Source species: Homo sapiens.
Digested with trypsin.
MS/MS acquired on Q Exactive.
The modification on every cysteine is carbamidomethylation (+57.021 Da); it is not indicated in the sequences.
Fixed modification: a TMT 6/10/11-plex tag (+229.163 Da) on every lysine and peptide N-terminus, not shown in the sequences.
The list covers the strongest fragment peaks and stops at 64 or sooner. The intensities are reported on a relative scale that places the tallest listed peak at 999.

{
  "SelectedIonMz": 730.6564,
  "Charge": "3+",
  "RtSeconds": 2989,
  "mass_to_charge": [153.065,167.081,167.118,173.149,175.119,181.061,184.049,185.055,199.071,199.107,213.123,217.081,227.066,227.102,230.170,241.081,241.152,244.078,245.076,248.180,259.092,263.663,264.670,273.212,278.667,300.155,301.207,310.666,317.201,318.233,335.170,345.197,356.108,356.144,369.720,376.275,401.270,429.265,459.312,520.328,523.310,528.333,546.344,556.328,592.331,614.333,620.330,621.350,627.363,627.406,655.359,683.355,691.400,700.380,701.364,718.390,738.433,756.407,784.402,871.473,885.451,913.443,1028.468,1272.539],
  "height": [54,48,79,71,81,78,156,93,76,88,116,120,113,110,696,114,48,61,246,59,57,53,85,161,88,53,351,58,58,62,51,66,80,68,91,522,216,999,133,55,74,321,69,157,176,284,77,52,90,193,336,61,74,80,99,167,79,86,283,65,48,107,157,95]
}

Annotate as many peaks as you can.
{"intact tag": 230.17, "a1": 273.21, "b1": 301.21, "int(PEE)": 356.14, "y1": 376.28, "a2": 401.27, "b2": 429.27, "y2-CH4SO": 459.31, "y2": 523.31, "y3-H3PO4": 592.33, "a4": 627.36, "b4": 655.36, "y4-H3PO4": 691.40, "a5": 756.41, "b5": 784.40, "a6": 885.45, "b6": 913.44, "b7": 1028.47, "b9": 1272.54}

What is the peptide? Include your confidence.
AQPEEEDEDEVS[Phospho]M[Oxidation]K
Est. probability: 99%

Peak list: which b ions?
b1, b2, b4, b5, b6, b7 and b9.

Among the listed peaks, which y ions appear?
y1 and y2.

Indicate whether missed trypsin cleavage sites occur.
It has none.